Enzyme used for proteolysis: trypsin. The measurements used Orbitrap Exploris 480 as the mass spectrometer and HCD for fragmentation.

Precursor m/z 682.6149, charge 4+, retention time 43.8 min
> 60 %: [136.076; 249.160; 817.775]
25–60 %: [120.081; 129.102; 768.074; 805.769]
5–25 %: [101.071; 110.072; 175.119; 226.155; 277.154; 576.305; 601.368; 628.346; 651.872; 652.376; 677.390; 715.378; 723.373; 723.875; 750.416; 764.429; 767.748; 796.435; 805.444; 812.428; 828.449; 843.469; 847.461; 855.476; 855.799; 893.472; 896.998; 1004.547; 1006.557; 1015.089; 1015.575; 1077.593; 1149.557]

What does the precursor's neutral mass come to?
The value is 2726.430 Da, the product of (m/z − 1.00728) and 4.

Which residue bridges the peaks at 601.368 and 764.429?
That is a gap of 163.061, so it matches tyrosine (Y) (residue mass 163.063).

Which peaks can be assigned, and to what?
- Y immonium, 136.076
- a(2), 249.160
- y(21)+++, 817.775
- y(6), 764.429
- y(7), 893.472
- y(8), 1006.557
- y(9), 1077.593
- y(19)+++, 750.416
- b(2), 277.154
- int PK, 226.155
- y(11)++ iso1, 652.376
- y(5), 601.368
- y(1), 175.119
- y(11)++, 651.872

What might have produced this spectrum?
YISDGYTLERNLPKALEYLEIAR
Posterior probability: 99%
Not ruled out: n/a